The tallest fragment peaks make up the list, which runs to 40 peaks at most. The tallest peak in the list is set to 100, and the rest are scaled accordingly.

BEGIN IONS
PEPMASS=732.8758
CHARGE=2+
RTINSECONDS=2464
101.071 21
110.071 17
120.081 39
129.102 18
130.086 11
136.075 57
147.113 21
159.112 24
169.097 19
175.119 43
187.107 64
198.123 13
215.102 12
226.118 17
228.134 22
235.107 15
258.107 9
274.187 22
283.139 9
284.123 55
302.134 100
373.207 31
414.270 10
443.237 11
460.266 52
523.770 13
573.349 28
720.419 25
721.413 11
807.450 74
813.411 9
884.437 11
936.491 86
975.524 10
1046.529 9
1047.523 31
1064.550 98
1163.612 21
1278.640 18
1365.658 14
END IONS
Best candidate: VSDVQESFIWVR (confident, 99%)
Modified residues: none
Explained intensity: 77%
Bonds covered: 10 of 11
Protein's organism: Homo sapiens
What each peak is:
* 175.119 = y1
* 274.187 = y2
* 460.266 = y3
* 573.349 = y4
* 720.419 = y5
* 807.450 = y6
* 936.491 = y7
* 1064.550 = y8
* 1163.612 = y9
* 1278.640 = y10
* 187.107 = b2
* 302.134 = b3
* 443.237 = y3-NH3
* 1047.523 = y8-NH3
* 523.770 = y8-H2O²⁺
* 169.097 = b2-H2O
* 284.123 = b3-H2O
* 159.112 = a2
* 215.102 = internal DV
* 228.134 = internal VQ
* 235.107 = internal SF
* 258.107 = internal QE
* 101.071 = Q immonium
* 120.081 = F immonium

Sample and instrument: The sample comes from Homo sapiens. The sample: run type: fraction series; strain: MHCC97H; material: cells; health: hepatocellular carcinoma; method: Q Exactive, data-dependent LC-MS/MS. The experiment used HCD for fragmentation.